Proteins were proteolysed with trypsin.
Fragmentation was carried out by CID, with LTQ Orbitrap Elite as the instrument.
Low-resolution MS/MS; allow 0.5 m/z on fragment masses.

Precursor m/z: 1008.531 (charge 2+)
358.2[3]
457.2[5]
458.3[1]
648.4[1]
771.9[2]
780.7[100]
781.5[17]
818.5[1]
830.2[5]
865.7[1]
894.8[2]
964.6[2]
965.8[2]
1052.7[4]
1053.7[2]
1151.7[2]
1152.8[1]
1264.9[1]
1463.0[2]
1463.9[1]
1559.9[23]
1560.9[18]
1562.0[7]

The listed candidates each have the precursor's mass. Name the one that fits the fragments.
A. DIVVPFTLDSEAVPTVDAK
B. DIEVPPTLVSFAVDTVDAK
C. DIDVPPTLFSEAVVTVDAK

B, DIEVPPTLVSFAVDTVDAK. b and y ions matched to peaks: 1 for A, 15 for B and 1 for C.

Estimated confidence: 99%
Annotated peaks: b3 at 358.2 | b4 at 457.2 | b4+i at 458.3 | y6 at 648.4 | y15²⁺ at 780.7 | y8 at 818.5 | y16²⁺ at 830.2 | b8 at 865.7 | b9 at 964.6 | y10 at 1052.7 | y10+i at 1053.7 | y11 at 1151.7 | y11+i at 1152.8 | y15 at 1559.9 | y15+i at 1560.9